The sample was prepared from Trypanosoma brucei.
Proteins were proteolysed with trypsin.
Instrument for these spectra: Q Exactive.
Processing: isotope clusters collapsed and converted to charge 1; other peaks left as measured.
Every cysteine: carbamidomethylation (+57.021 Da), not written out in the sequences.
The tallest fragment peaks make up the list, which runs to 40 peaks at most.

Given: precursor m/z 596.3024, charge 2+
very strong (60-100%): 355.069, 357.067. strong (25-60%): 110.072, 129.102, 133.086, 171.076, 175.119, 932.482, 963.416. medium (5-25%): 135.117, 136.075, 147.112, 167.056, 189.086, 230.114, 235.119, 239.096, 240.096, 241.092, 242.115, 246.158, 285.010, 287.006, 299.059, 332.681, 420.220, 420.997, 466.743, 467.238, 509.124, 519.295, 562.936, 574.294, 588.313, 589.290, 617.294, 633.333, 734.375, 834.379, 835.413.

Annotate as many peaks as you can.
[(171.08, "b2-H2O"), (175.12, "y1"), (189.09, "b2"), (242.12, "b3-H2O"), (246.16, "y2"), (420.22, "y4"), (466.74, "y9^2+"), (519.30, "y5"), (633.33, "y6"), (734.38, "y7"), (835.41, "y8"), (932.48, "y9")]

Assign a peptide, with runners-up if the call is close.
STAPTTNVSSAR, probability 99%

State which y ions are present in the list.
y1, y2, y4, y5, y6, y7, y8 and y9.

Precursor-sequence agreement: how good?
That is an error of +0.9 ppm, since the calculated m/z is 596.3018.